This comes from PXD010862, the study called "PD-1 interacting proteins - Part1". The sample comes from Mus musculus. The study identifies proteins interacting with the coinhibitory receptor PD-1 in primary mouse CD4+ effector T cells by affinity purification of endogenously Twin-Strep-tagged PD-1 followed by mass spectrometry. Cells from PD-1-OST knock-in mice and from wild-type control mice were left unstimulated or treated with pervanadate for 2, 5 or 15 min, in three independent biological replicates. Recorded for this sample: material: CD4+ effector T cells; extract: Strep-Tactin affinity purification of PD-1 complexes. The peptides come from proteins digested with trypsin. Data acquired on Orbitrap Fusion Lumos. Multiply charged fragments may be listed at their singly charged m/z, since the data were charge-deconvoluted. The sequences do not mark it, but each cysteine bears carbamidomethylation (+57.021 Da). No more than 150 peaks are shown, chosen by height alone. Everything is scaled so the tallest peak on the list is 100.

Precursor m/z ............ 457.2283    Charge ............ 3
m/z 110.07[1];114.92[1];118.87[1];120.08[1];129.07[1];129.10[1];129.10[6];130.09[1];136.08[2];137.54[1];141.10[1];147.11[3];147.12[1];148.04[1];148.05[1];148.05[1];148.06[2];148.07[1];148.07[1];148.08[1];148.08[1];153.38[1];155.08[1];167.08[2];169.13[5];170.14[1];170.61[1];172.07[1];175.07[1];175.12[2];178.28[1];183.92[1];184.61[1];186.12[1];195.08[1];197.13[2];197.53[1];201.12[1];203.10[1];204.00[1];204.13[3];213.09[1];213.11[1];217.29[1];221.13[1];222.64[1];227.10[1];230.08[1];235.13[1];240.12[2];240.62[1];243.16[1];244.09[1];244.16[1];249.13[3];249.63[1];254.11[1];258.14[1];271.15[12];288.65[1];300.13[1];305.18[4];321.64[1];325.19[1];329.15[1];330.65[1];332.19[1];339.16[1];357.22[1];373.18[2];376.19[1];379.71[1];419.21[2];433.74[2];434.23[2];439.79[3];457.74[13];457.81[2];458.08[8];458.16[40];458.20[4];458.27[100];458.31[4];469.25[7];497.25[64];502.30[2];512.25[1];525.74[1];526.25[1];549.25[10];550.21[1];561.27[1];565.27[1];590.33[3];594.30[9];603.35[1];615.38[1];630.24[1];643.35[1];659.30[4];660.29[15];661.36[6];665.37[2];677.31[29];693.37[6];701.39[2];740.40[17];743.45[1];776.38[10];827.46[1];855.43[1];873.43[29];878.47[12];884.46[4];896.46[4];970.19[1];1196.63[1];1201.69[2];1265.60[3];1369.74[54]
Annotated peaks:
y(1) 147.11
y(2) 204.13
y(3) 305.18
y(4) 434.23
y(5) 549.25
y(6) 677.31
y(6)++ 339.16
y(7) 776.38
y(8) 873.43
b(3) 271.15
b(4)++ 184.61
b(5) 497.25
b(5)++ 249.13
b(6) 594.30
b(7) 693.37
y(1)-H2O 129.10
y(1)-NH3 130.09
y(2)-H2O 186.12
y(6)-H2O 659.30
y(6)-NH3 660.29
y(8)-H2O 855.43
b(5)-H2O++ 240.12
b(6)-H2O++ 288.65
a(3) 243.16
a(5) 469.25
a(7) 665.37
int. GP 155.08
int. PV-CO 169.13
int. PV 197.13
int. PE 227.10
int. QD 244.09
int. PVQ 325.19
int. PV-CO 13C 170.14
b(5)-H2O++ 13C 240.62
b(5)++ 13C 249.63
Putative peptide: RGGPEPVQDETGK
Estimated probability: 99%
Other possibilities: none found
Mods: none | Molecular formula: C56H92N18O22 | Monoisotopic mass: 1368.6634 Da | Share of listed intensity explained: 42% | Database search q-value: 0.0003 | Source protein: Signal-induced proliferation-associated protein 1 (Sipa1, P46062) | Protein positions: 780-792 | Order not shown by the fragments: R1-G3